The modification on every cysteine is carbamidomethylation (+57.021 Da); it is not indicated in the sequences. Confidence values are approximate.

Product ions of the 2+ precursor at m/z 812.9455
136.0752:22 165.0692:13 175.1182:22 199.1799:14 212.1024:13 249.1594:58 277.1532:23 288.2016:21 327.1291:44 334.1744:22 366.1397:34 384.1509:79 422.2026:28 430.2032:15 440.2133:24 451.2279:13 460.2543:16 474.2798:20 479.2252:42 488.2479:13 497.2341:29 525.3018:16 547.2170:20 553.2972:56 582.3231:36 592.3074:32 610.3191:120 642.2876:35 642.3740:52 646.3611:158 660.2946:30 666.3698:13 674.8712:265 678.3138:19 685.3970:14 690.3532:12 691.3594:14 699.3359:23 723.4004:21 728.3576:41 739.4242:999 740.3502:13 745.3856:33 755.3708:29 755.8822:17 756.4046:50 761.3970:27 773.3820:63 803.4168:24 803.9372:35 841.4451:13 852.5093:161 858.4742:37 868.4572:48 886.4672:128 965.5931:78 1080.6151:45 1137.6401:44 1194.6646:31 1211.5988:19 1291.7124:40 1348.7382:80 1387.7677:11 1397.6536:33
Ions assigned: 739.4242 = y6; 674.8712 = y13(2+); 852.5093 = y7; 646.3611 = y12(2+); 886.4672 = b9; 1348.7382 = y13; 965.5931 = y8; 773.3820 = b8; 249.1594 = a2; 553.2972 = internal-PGGDLL; 642.3740 = y5; 756.4046 = y14(2+); 868.4572 = b9-18; 1080.6151 = y9; 1137.6401 = y10; 327.1291 = internal-PGGD; 1291.7124 = y12; 858.4742 = a9; 642.2876 = b7-18; 803.9372 = p-18(2+); 745.3856 = a8; 1194.6646 = y11; 660.2946 = b7; 755.3708 = b8-18; 440.2133 = internal-PGGDL; 277.1532 = b2; 334.1744 = b3; 175.1182 = y1; 136.0752 = imm Y; 288.2016 = y2; 474.2798 = y3; 460.2543 = a5; 488.2479 = b5; 212.1024 = internal-GPG
Candidates:
1. LYGPGGDLLPPAWLR [confident, 99%]
Modifications: none
Molecular formula: C78H117N19O19
Intensity explained: 78%
Order taken from the database: P11-A12

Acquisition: Recorded for this sample: run type: standard. Fragmented by HCD. The peptides are synthetic standards.